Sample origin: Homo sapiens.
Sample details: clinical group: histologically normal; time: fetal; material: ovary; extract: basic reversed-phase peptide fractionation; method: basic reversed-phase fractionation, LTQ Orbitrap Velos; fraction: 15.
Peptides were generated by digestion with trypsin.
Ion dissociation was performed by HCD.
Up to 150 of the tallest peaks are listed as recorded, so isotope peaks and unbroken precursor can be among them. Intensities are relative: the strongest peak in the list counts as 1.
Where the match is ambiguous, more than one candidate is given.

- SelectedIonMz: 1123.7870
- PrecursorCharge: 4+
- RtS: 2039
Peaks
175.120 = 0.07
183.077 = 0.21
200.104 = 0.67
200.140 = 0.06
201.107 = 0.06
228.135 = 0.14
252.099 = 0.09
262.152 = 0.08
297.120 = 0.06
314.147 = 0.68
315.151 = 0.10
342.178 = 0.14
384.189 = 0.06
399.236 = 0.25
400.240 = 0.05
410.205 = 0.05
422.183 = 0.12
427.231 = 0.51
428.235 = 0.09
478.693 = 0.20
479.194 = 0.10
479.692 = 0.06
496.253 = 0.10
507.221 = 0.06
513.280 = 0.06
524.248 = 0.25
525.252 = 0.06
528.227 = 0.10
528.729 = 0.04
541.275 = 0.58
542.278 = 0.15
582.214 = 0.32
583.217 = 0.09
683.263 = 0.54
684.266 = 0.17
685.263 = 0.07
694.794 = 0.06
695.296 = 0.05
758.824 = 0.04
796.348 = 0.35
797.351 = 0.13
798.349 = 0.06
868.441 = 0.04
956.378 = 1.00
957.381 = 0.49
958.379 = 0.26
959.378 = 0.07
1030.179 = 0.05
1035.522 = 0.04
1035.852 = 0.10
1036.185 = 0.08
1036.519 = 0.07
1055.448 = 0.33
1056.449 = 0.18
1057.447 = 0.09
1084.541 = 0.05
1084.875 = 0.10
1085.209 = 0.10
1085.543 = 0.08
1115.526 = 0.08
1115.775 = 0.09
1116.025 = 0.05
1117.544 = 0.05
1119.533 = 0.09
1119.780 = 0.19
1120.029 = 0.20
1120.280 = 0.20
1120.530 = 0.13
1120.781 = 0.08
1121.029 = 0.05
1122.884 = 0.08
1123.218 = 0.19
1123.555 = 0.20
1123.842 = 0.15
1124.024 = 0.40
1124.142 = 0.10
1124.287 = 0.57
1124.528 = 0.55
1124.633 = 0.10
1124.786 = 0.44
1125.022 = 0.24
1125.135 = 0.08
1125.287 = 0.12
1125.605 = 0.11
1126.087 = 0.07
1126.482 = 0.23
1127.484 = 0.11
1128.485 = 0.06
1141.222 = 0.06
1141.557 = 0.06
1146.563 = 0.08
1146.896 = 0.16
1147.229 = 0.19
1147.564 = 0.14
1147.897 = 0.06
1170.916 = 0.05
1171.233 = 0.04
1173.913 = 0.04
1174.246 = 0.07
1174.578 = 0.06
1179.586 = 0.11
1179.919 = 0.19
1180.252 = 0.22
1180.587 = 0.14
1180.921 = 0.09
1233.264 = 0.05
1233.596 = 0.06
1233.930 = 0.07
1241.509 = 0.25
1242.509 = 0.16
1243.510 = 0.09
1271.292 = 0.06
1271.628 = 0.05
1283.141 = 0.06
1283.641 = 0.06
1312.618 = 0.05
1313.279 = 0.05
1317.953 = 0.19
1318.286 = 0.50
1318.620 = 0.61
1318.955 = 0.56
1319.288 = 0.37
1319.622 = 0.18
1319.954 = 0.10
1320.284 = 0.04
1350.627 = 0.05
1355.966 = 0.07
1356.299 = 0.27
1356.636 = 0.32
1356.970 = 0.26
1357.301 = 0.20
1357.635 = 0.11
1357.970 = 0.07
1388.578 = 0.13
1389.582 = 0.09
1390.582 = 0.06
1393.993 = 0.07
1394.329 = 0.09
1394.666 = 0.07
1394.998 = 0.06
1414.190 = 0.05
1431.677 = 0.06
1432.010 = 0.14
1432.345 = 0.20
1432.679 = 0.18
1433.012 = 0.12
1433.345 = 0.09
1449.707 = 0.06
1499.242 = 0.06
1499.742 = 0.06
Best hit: AQNLNPMVDVKVDTEDIEKKPESFFTQFDAVC(+57.02)LTC(+57.02)C(+57.02)SR
Confidence: 99%
Modifications: carbamidomethylation on C32, carbamidomethylation on C35 and carbamidomethylation on C36; Chemical formula: C192H303N51O65S4; Monoisotopic mass: 4491.0855 Da; Precursor mass error: +7.4 ppm; Order taken from the database: A1-Q2, P6-V8, D9-T26
What each peak is:
175.120,y1
183.077,b2-NH3
200.104,b2
200.140,int NL-CO
201.107,b2 iso1
228.135,int NL
262.152,y2
297.120,b3-NH3
314.147,b3
315.151,b3 iso1
342.178,int NLN
399.236,a4
400.240,a4 iso1
410.205,b4-NH3
422.183,y3
427.231,b4
428.235,b4 iso1
478.693,y7^2
479.194,y7^2 iso1
479.692,y7^2 iso2
513.280,a5
524.248,b5-NH3
525.252,b5-NH3 iso1
528.227,y8^2
528.729,y8^2 iso1
541.275,b5
542.278,b5 iso1
582.214,y4
583.217,y4 iso1
683.263,y5
684.266,y5 iso1
694.794,y11^2
695.296,y11^2 iso1
758.824,y12^2
796.348,y6
797.351,y6 iso1
798.349,y6 iso2
868.441,b8
956.378,y7
957.381,y7 iso1
958.379,y7 iso2
959.378,y7 iso3
1035.522,b27^3
1035.852,b27^3 iso1
1036.185,b27^3 iso2
1036.519,b27^3 iso3
1055.448,y8
1056.449,y8 iso1
1057.447,y8 iso2
1084.541,b28^3
1084.875,b28^3 iso1
1085.209,b28^3 iso2
1085.543,b28^3 iso3
1119.533,parent-NH3^4
1119.780,parent-NH3^4 iso1
1120.029,parent-NH3^4 iso2
1120.280,parent-NH3^4 iso3
1126.482,y9
1127.484,y9 iso1
1128.485,y9 iso2
1146.563,b30^3
1146.896,b30^3 iso1
1147.229,b30^3 iso2
1147.564,b30^3 iso3
1179.586,b31^3
1179.919,b31^3 iso1
1180.252,b31^3 iso2
1180.587,b31^3 iso3
1241.509,y10
1242.509,y10 iso1
1243.510,y10 iso2
1317.953,y33^3
1318.286,y33^3 iso1
1318.620,y33^3 iso2
1318.955,y33^3 iso3
1355.966,y34^3
1356.299,y34^3 iso1
1356.636,y34^3 iso2
1356.970,y34^3 iso3
1388.578,y11
1389.582,y11 iso1
1390.582,y11 iso2
1431.677,y36^3
1432.010,y36^3 iso1
1432.345,y36^3 iso2
1432.679,y36^3 iso3